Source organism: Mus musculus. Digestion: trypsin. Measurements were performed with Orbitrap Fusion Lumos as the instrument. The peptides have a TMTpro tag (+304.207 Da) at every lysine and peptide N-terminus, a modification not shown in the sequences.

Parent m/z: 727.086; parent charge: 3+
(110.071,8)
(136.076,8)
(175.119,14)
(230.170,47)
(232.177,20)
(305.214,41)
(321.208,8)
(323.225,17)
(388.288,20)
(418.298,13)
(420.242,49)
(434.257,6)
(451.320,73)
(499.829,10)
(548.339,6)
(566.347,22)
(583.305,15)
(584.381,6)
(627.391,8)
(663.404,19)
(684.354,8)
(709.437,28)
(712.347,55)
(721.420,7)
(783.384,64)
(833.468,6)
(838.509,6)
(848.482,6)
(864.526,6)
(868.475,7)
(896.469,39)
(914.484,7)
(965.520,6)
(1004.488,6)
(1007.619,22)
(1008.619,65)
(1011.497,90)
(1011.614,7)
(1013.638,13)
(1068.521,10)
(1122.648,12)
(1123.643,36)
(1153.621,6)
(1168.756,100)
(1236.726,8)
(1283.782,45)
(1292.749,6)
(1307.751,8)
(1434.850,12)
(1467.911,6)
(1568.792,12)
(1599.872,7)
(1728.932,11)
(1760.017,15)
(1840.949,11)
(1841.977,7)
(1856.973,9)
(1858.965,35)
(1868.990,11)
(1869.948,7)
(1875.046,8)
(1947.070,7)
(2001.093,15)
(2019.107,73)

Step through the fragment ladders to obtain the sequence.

For precursor m/z 727.086 and charge 3+: neutral mass 2178.236 Da.

y series from the C-terminal end, starting value H2O + H+ (19.018):
y1 451.320: +432.302 = K(+304.21)
y2 566.347: +115.027 = D
y ion 1168.756: +602.409 = a gap of unknown composition
y ion 1283.782: +115.026 = possibly D
y ion 1467.911: +184.129 = a gap that could be A + L/I
y ion 1760.017: +292.106 = a gap that could be E + Y
End of the y ladder to MH+: 419.23 = D with the terminal +304.21

b ladder, starting at 1.007 for a proton, read from the N-terminus:
b1 420.242: +419.235 = D with the terminal +304.21
b2 583.305: +163.063 = Y
b3 712.347: +129.042 = E
b4 783.384: +71.037 = A
b5 896.469: +113.085 = L/I
b6 1011.497: +115.028 = possibly D
b7 1068.521: +57.024 = G
b ion 1728.932: +660.411 = a gap of unknown composition
Delta mass, final b ion to full peptide (MH+ minus water): 432.30 = K(+304.21)

Across the two ladders, b 1068.521 to the complement of y 566.347: 545.38 = a gap that could be K(+304.21) + L/I

What the steps support is DYEAL<gap 115.028>G<gap 545.38>DK; they leave the rest open. I and L are not distinguished.

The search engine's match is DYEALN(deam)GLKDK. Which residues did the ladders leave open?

N(deam) accounts for the 115.028 gap (calc. 115.027).
LK(tmtpro) accounts for the 545.38 gap (calc. 545.386).
Peptide mass: 2178.235 Da (calculated).

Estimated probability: 0.99
Matched peaks: 136.076 [imm. Y], 305.214 [intact tag], 420.242 [b1], 451.320 [y1], 499.829 [y3^2], 548.339 [y2-18], 566.347 [y2], 583.305 [b2], 684.354 [a3], 712.347 [b3], 783.384 [b4], 868.475 [a5], 896.469 [b5], 1011.497 [b6], 1068.521 [b7], 1168.756 [y5], 1283.782 [y6], 1467.911 [y8], 1728.932 [b10], 1760.017 [y10]